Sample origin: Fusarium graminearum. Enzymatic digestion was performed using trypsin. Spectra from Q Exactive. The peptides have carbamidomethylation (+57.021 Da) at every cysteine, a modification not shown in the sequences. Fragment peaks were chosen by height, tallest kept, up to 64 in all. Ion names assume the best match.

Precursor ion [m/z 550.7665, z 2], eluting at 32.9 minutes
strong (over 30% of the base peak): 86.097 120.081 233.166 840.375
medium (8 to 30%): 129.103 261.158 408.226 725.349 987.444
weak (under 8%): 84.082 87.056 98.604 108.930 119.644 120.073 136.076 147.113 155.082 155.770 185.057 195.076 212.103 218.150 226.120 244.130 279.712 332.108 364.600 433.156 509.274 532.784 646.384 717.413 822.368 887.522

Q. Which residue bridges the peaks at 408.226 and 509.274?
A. The observed gap, 101.048, agrees with the residue mass of threonine (T), 101.048.

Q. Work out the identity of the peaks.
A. immonium K-NH3 at 84.082 | immonium L/I at 86.097 | immonium N at 87.056 | immonium F at 120.081 | y1-H2O at 129.103 | y1 at 147.113 | a2 at 233.166 | y2-NH3 at 244.130 | b2 at 261.158 | DSE internal at 332.108 | y3 at 408.226 | DSET internal at 433.156 | y4 at 509.274 | y6 at 725.349 | b7-H2O at 822.368 | b7 at 840.375 | y8 at 987.444

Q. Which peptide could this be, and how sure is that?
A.
1. IFDSETFNK, probability 0.99

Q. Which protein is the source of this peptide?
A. NADP-dependent oxidoreductase domain-containing protein (FUG_LOCUS35082, A0A2H3FKB5, Gibberella zeae), residues 31 to 39.

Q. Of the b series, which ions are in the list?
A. b2 and b7.